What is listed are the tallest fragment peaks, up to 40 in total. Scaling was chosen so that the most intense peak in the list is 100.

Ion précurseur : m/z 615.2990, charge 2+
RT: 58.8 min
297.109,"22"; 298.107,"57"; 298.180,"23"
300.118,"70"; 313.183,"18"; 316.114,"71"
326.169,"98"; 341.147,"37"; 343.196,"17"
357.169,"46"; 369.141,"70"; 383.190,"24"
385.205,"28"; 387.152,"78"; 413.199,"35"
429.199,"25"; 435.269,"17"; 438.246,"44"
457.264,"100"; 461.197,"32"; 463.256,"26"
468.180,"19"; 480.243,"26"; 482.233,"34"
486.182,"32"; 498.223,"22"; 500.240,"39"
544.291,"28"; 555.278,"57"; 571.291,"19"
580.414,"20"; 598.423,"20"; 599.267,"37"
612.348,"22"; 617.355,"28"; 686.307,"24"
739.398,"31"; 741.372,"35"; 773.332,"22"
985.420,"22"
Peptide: EDAALGESPDLL - high
Mods: none; Chemical formula: C52H84N12O22; Theoretical neutral mass: 1228.5823 Da; Explained intensity: 48%; Bond coverage: 6 of 11; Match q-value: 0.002; Protein: Proenkephalin-A (Cadr_000027414, A0A5N4CBV3); Species: Camelus dromedarius; Precursor neutral mass: 1228.583 Da
Labelled peaks: b_3-H2O at 298.107; internal SPD at 300.118; b_3 at 316.114; internal PDL at 326.169; b_4-H2O at 369.141; b_4 at 387.152; y_4 at 457.264; b_5-H2O at 482.233; b_5 at 500.240; y_5 at 544.291; b_7 at 686.307; b_8 at 773.332; b_10 at 985.420

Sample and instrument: In terms of species, the sample is from Camelus dromedarius. Seasonal peptidomics of the dromedary camel supraoptic nucleus, part of a study linking hypothalamo-neurohypophyseal system adaptation to summer dehydration. Tissue extracts from summer (n=3) and winter (n=4) animals were pooled by season, fractionated by HPLC, and peptide-containing fractions were characterized by LC-MS/MS for qualitative comparison. Sample conditions: run type: fraction series; material: supraoptic nucleus; setting: winter; extract: aqueous 2,5-dihydroxybenzoic acid extract, C18 HPLC fraction. A protease was not used on the sample before the peptides were measured. Instrument | impact HD.